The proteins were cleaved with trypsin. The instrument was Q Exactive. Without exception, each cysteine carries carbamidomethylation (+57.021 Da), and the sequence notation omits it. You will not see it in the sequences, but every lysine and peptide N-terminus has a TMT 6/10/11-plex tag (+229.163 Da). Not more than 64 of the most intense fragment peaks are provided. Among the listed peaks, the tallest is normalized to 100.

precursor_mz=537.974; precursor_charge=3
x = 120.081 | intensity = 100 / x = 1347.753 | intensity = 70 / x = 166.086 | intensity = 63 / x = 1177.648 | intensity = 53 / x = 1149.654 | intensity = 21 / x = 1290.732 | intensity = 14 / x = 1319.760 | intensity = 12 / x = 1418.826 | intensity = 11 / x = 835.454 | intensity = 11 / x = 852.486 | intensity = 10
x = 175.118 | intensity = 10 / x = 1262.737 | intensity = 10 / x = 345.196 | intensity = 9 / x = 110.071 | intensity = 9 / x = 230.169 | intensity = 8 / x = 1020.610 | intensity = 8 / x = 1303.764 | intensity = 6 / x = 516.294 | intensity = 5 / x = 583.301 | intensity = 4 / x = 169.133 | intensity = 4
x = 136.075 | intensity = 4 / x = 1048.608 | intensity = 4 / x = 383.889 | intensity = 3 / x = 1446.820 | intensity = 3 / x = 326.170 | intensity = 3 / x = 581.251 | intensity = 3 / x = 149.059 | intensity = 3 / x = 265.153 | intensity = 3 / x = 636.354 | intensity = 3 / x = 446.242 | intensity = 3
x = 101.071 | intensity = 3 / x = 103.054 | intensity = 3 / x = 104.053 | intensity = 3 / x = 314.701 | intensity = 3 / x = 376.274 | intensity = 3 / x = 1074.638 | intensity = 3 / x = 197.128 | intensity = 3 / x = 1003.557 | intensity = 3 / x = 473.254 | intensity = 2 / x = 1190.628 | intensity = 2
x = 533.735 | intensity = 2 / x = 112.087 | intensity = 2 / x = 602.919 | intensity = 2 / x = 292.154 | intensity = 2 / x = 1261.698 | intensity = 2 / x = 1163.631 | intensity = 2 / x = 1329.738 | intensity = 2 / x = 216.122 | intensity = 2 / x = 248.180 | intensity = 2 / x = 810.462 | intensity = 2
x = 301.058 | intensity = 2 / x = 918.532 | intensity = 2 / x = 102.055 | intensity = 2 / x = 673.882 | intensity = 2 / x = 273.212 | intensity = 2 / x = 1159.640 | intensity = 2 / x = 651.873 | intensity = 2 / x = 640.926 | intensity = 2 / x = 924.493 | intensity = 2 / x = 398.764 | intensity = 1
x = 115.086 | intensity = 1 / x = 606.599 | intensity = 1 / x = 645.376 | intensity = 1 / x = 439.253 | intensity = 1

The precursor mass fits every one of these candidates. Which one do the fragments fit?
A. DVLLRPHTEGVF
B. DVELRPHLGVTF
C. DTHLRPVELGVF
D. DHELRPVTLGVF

DTHLRPVELGVF, listed as C. Matching the b and y ions to the spectrum gives 6 for A, 3 for B, 12 for C and 7 for D.

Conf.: near certain, 99%
Fragment annotation: 102.06: immonium E, 110.07: immonium H, 112.09: immonium R-NH3, 120.08: immonium F, 166.09: y1, 169.13: PV-CO internal, 197.13: PV internal, 230.17: cleaved tag, 265.15: y2, 292.15: b3²⁺, 326.17: PVE internal, 345.20: b1, 439.25: PVEL internal, 446.24: b2, 516.29: b7-NH3²⁺, 583.30: b3, 835.45: b5-NH3, 852.49: b5, 1020.61: a7, 1048.61: b7, 1149.65: a8, 1159.64: b8-H2O, 1177.65: b8, 1262.74: a9, 1290.73: b9, 1319.76: a10, 1329.74: b10-H2O, 1347.75: b10, 1418.83: a11, 1446.82: b11